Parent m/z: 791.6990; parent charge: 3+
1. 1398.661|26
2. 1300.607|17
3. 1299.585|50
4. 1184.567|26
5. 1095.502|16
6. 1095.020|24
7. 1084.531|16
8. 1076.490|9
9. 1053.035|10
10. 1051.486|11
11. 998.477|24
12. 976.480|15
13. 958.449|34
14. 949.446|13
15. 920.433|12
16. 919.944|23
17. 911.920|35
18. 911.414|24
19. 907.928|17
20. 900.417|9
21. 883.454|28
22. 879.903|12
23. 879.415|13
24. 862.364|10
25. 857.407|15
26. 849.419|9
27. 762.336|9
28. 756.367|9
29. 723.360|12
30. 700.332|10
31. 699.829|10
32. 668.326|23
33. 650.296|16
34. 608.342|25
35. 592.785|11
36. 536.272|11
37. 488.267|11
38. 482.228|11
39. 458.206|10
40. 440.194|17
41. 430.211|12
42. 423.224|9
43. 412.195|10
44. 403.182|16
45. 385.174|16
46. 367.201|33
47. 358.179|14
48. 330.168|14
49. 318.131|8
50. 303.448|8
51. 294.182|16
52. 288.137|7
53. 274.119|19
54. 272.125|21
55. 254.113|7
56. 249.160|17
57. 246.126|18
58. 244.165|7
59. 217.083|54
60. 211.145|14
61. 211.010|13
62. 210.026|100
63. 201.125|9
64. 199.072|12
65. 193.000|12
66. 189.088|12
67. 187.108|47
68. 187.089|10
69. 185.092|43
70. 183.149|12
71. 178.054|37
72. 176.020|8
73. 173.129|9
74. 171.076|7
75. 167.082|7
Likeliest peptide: SPSWTTDSLVDWDSKSVDGYK
Match confidence: secure, 99%
Mods: none
Chemical formula: C105H153N25O38
Bond coverage: 14 of 20
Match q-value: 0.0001
Protein match: Beta-D-glucopyranosyl abscisate beta-glucosidase (BGLU18, Q9SE50)
Observed mass: 2372.075 Da
Peak annotations: y11+ = 1299.585 | b2+ = 185.092 | y17++ = 958.449 | y3+ = 367.201 | y8+ = 883.454 | y10+ = 1184.567 | y12+ = 1398.661 | y19++ = 1095.020 | y9+ = 998.477 | y6+ = 668.326 | b3+ = 272.125 | b4-H2O+ = 440.194 | y16++ = 907.928 | y11++ = 650.296 | y15++ = 857.407 | y17-H2O++ = 949.446 | a4+ = 430.211 | y18++ = 1051.486 | y4+ = 482.228 | y10++ = 592.785 | b4+ = 458.206 | b8+ = 862.364 | y12++ isotope = 700.332 | y12++ = 699.829 | y13++ = 756.367 | TTD internal = 318.131 | b3-H2O+ = 254.113 | b2-H2O+ = 167.082

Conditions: Material from Arabidopsis thaliana was analysed. The enzyme used for digestion was trypsin. Spectra from Q Exactive.